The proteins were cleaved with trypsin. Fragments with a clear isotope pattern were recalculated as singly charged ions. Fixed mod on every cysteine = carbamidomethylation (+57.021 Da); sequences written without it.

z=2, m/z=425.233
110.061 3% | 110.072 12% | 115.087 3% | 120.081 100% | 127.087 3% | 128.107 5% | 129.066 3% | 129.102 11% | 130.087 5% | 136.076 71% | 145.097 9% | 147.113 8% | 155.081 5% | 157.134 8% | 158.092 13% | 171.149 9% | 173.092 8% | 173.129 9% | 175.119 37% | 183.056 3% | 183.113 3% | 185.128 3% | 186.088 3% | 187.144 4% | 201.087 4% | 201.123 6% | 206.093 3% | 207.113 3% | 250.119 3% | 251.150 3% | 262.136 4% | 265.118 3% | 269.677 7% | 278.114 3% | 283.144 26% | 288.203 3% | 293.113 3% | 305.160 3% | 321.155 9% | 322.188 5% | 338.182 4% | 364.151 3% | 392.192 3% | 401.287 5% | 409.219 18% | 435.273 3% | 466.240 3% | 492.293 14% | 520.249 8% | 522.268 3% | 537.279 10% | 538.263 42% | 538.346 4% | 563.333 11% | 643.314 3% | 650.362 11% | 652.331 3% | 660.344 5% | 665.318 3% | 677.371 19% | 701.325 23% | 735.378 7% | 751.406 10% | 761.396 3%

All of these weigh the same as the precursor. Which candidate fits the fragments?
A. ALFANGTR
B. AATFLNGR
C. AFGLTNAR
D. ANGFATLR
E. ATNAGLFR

Select E (ATNAGLFR).

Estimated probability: 99%
Matched peaks: [(120.081, "Imm-F"), (175.119, "y1"), (677.371, "y6"), (492.293, "y4"), (158.092, "y1-NH3"), (563.333, "y5"), (145.097, "a2"), (173.092, "b2"), (322.188, "y2"), (660.344, "y6-NH3"), (155.081, "b2-H2O"), (305.160, "y2-NH3"), (761.396, "y7-NH3"), (435.273, "y3")]